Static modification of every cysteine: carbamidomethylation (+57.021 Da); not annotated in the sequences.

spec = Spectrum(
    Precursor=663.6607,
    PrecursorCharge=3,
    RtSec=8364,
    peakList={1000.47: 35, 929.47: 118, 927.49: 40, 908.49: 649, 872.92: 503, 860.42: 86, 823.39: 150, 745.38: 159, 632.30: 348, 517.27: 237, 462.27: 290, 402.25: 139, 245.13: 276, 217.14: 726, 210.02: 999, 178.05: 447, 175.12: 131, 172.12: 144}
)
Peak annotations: 175.12 [y1] | 217.14 [a2] | 245.13 [b2] | 402.25 [y3] | 517.27 [y4] | 632.30 [y5] | 745.38 [y6] | 823.39 [y14++] | 860.42 [y7] | 872.92 [y15++] | 927.49 [b8] | 929.47 [y16++]
Candidate peptides:
* MLVMRPAQMADLN[Deamidated]DVQR, firm
PTMs: deamidation on N13
Molecular formula: C82H141N25O26S3
Error: -2.0 ppm
Cleavages seen: 10 of 16
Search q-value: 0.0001
Protein: Arginine N-succinyltransferase, subunit alpha (astA-II, Q88EI2)
Species: Pseudomonas putida
Measured neutral mass: 1987.960 Da

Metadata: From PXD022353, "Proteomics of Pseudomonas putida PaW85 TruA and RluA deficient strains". Organism(s): Pseudomonas putida KT2440. Sample details: strain: PaW85 (KT2440 isogenic); material: whole cells; genotype: wild type; medium: M9 glucose + casamino acids; time: mid-log phase. The proteins had been digested by trypsin. Data were collected on LTQ Orbitrap XL.